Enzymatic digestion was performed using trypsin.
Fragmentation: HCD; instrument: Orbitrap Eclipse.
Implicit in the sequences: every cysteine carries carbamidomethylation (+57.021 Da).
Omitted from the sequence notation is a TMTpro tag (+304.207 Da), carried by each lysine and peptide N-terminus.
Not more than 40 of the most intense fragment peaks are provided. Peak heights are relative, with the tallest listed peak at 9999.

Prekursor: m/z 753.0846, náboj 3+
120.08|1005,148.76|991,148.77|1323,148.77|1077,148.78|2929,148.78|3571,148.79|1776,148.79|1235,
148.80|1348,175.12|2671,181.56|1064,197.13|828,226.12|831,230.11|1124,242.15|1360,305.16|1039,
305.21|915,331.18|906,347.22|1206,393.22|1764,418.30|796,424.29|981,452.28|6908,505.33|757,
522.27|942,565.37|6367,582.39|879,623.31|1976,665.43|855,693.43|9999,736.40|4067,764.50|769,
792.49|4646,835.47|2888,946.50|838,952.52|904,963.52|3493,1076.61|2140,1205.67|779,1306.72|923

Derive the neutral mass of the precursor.
2256.232 Da, found by subtracting 1.00728 from the m/z and multiplying the difference by 3.

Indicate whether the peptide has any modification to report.
No.

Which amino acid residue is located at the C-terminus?
R, arginine.

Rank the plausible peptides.
FIQVCTQLQVLTEAFR 99%

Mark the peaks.
120.08 = immonium F, 175.12 = y1, 230.11 = internal TQ, 242.15 = internal IQ, 305.16 = y2-NH3, 305.21 = whole tag, 393.22 = y3, 424.29 = a1, 452.28 = b1, 522.27 = y4, 565.37 = b2, 623.31 = y5, 665.43 = a3, 693.43 = b3, 736.40 = y6, 764.50 = a4, 792.49 = b4, 835.47 = y7, 946.50 = y8-NH3, 952.52 = b5, 963.52 = y8, 1076.61 = y9

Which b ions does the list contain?
b1, b2, b3, b4 and b5.